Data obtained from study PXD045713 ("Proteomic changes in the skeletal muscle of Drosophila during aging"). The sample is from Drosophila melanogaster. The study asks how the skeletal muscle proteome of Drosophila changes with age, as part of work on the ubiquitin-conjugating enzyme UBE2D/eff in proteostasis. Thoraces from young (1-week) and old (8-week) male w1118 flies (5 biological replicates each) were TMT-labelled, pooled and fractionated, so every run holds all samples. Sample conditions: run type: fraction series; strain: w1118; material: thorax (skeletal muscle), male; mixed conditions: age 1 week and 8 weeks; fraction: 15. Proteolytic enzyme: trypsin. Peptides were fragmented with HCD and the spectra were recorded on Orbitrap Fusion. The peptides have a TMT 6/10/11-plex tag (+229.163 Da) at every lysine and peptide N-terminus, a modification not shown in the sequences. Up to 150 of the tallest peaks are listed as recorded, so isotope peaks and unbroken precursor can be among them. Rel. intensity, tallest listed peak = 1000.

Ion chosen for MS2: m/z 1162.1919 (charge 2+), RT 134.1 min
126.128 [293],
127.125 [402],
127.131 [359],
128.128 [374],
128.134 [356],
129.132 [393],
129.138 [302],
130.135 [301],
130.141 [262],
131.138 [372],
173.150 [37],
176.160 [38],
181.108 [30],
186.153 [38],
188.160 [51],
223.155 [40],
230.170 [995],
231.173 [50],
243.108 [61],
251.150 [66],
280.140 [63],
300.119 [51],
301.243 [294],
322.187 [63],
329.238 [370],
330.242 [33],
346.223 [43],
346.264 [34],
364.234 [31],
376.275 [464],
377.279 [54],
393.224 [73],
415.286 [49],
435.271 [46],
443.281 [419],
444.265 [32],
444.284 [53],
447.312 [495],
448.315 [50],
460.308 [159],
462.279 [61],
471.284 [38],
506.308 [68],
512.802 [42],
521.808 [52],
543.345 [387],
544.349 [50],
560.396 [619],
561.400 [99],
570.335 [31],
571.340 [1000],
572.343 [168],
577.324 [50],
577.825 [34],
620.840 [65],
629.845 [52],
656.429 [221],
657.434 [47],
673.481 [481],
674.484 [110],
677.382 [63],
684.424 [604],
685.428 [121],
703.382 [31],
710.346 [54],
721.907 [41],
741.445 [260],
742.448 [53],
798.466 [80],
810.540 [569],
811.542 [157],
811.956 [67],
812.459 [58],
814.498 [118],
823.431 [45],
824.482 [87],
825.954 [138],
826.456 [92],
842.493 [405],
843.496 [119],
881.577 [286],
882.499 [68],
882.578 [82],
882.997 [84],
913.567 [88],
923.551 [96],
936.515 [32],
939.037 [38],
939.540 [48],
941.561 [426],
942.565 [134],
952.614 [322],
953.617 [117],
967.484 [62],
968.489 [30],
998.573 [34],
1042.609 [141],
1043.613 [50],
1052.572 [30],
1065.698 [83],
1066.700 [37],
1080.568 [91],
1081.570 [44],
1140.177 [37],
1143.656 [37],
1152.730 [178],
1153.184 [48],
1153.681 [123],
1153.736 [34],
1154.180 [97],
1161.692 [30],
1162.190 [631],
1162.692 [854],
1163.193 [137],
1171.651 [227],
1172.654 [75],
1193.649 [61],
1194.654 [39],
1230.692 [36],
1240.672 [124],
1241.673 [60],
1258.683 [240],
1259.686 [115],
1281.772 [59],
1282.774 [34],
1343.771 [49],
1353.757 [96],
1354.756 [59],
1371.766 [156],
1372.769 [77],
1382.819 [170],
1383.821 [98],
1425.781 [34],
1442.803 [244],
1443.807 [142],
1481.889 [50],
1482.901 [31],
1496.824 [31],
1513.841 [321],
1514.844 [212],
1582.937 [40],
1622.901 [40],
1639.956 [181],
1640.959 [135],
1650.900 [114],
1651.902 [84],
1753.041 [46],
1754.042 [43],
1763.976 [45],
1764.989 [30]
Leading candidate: VNQIGTVTESIAAHLLAK (prob. 99%)
Modifications: only the fixed ones
Molecular formula: C98[13C]8H181N25[15N]2O30
Calculated monoisotopic mass: 2322.3677 Da
Precursor error: +0.7 ppm
Protein match: Enolase (Eno, P15007)
Measured neutral mass: 2322.369 Da
Interpreted peaks:
reporter ion: 126.128
reporter ion: 127.125
reporter ion: 127.131
reporter ion: 128.128
reporter ion: 128.134
reporter ion: 129.132
reporter ion: 129.138
reporter ion: 130.135
reporter ion: 130.141
reporter ion: 131.138
internal-HL-28: 223.155
cleaved tag: 230.170
cleaved tag 13C: 231.173
internal-NQ: 243.108
internal-HL: 251.150
internal-AAH: 280.140
a1: 301.243
internal-AHL: 322.187
b1: 329.238
b1 13C: 330.242
internal-HLL: 364.234
y1: 376.275
y1 13C: 377.279
internal-IAAH: 393.224
a2: 415.286
internal-AHLL: 435.271
b2: 443.281
b2 13C: 444.284
y2: 447.312
y2 13C: 448.315
a3: 543.345
a3 13C: 544.349
y3: 560.396
y3 13C: 561.400
b3: 571.340
b3 13C: 572.343
a4: 656.429
a4 13C: 657.434
y4: 673.481
y4 13C: 674.484
b4: 684.424
b4 13C: 685.428
b5: 741.445
b5 13C: 742.448
y5: 810.540
y5 13C: 811.542
a6: 814.498
b6-18: 824.482
b14^2: 825.954
b14^2 13C: 826.456
b6: 842.493
b6 13C: 843.496
y6: 881.577
b15^2: 882.499
y6 13C: 882.578
b15^2 13C: 882.997
a7: 913.567
b7-18: 923.551
b16^2: 939.037
b16^2 13C: 939.540
b7: 941.561
b7 13C: 942.565
y7: 952.614
y7 13C: 953.617
b8: 1042.609
b8 13C: 1043.613
y8: 1065.698
y8 13C: 1066.700
a9: 1143.656
y9: 1152.730
precursor-18^2: 1153.184
precursor-17^2: 1153.681
y9 13C: 1153.736
precursor-17^2 13C: 1154.180
precursor^2: 1162.190
precursor^2 13C: 1162.692
precursor^2 13C2: 1163.193
b9: 1171.651
b9 13C: 1172.654
a10: 1230.692
b10-18: 1240.672
b10-18 13C: 1241.673
b10: 1258.683
b10 13C: 1259.686
y10: 1281.772
y10 13C: 1282.774
a11: 1343.771
b11-18: 1353.757
b11-18 13C: 1354.756
b11: 1371.766
b11 13C: 1372.769
y11: 1382.819
y11 13C: 1383.821
b12-17: 1425.781
b12: 1442.803
b12 13C: 1443.807
y12: 1481.889
y12 13C: 1482.901
b13-17: 1496.824
b13: 1513.841
b13 13C: 1514.844
y13: 1582.937
a14: 1622.901
y14: 1639.956
y14 13C: 1640.959
b14: 1650.900
b14 13C: 1651.902
y15: 1753.041
y15 13C: 1754.042
b15: 1763.976
b15 13C: 1764.989